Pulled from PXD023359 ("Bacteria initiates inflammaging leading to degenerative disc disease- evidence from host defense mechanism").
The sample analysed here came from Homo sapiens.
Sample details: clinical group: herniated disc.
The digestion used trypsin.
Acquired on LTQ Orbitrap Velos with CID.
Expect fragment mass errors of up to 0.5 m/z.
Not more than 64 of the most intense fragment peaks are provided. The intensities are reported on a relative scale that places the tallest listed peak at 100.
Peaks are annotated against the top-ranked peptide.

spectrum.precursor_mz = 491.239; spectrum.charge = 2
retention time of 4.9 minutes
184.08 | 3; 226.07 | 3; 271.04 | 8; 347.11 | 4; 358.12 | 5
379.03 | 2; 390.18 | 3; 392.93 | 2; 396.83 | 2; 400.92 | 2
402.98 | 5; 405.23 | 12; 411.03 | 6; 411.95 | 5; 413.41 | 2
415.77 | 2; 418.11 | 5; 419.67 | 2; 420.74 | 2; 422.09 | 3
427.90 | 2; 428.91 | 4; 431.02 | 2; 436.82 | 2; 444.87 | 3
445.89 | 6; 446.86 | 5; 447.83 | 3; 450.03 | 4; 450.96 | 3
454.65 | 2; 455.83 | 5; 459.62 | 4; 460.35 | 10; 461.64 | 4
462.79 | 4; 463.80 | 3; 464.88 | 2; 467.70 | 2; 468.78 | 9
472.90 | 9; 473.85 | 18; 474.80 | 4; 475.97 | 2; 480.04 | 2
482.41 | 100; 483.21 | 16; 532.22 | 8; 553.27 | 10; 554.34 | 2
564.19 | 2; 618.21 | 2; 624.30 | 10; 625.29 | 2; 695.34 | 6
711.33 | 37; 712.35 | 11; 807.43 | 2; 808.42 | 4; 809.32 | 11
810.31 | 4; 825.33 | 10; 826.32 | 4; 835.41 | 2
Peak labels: 390.18 -> y3+; 553.27 -> y4+; 624.30 -> y5+; 711.33 -> y6+; 825.33 -> y7+; 271.04 -> b2+; 358.12 -> b3+; 808.42 -> y7-NH3+; 482.41 -> precursor-H2O++; 554.34 -> y4+ 13C; 625.29 -> y5+ 13C; 712.35 -> y6+ 13C; 826.32 -> y7+ 13C
Rank 1: [Carbamidomethyl]-VNSAYQDK
Confidence: high
Chemical formula: C41H64N12O16 | Theoretical neutral mass: 980.4563 Da | Matched intensity: 48% | Backbone bonds with an ion: 5 of 7 | Precursor neutral mass: 980.463 Da | Residues the ladder does not order: Q6-K8